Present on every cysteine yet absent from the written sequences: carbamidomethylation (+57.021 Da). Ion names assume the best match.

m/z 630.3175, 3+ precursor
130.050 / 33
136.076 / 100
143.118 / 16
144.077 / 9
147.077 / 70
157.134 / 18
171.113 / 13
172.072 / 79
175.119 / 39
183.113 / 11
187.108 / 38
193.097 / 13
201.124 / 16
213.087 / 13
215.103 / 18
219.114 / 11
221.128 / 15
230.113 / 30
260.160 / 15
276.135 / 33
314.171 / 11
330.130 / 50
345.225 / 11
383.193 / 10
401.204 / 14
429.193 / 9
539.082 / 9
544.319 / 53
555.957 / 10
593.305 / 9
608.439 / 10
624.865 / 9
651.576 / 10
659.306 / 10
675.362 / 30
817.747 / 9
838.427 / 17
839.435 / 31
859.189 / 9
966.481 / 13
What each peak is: y1 at 175.119, y3 at 345.225, y5 at 544.319, y6 at 675.362, y7 at 838.427, y8 at 966.481, b2 at 215.103, b3 at 330.130, b4 at 429.193, a2 at 187.108, a4 at 401.204, int GL-CO at 143.118, int GL at 171.113, int VT-H2O at 183.113, int VT at 201.124, int FQ at 276.135, int DVV at 314.171, immonium Y at 136.076
Suggested sequence: VDDVVTFFQYMAQGLR (99%)
Modified residues: none
Elemental formula: C86H129N21O25S
Mass error: +6.2 ppm
Share of listed intensity explained: 53%
Order not fixed by the main ion series: V1-D2, V5-F8, A12-Q13, G14-L15

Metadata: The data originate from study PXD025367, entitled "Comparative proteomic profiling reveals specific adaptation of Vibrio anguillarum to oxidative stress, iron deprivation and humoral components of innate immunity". Taxon: Vibrio anguillarum. The study examines how the fish pathogen Vibrio anguillarum adapts its proteome to conditions mimicking vibriosis: growth phase, oxidative stress, iron limitation and exposure to salmon serum (complement). Cell pellets and secretomes were profiled by label-free proteomics. Digestion enzyme: trypsin. Instrument = Q Exactive; fragmentation = HCD.